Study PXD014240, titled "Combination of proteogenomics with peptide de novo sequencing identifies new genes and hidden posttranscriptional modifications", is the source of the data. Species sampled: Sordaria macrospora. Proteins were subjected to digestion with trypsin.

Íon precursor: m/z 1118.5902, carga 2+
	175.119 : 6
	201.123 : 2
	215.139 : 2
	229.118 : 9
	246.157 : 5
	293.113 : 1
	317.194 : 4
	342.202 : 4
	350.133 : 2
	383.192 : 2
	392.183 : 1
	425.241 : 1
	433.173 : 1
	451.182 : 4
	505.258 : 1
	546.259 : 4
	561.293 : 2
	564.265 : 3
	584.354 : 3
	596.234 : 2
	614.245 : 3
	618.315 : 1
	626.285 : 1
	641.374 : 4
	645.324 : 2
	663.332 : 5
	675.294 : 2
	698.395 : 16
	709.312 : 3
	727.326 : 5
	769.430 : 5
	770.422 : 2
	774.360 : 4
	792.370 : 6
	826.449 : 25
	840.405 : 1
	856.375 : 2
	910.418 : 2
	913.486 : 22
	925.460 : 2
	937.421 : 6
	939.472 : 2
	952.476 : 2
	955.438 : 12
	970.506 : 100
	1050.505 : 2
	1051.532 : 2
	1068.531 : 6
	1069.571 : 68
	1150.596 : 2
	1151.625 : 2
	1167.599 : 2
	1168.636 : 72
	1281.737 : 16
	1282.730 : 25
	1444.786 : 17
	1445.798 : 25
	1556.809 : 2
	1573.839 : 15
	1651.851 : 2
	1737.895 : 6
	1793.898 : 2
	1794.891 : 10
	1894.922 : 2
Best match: VELTGYEYIVVGSGAGGGPLAAR 99%
Intensity explained: 84%
Bond coverage: 18 of 22
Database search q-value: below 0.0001
Organism: Sordaria macrospora
Precursor neutral mass: 2235.166 Da
Fragment assignments: 970.506 -> y12, 1168.636 -> y14, 1069.571 -> y13, 1445.798 -> y16 iso1, 826.449 -> y10, 913.486 -> y11, 1444.786 -> y16, 698.395 -> y8, 1281.737 -> y15, 1573.839 -> y17, 955.438 -> b8, 229.118 -> b2, 792.370 -> b7, 1068.531 -> b9, 175.119 -> y1, 937.421 -> b8-H2O, 663.332 -> b6, 769.430 -> y9, 246.157 -> y2, 317.194 -> y3, 342.202 -> b3, 641.374 -> y7, 774.360 -> b7-H2O, 451.182 -> int(TGYE), 584.354 -> y6, 201.123 -> a2, 1167.599 -> b10, 215.139 -> int(LT), 645.324 -> b6-H2O, 1151.625 -> y14-NH3, 1556.809 -> y17-NH3, 1050.505 -> b9-H2O, 350.133 -> int(GYE), 1793.898 -> y19, 939.472 -> y20-NH3++, 293.113 -> int(YE), 425.241 -> b4-H2O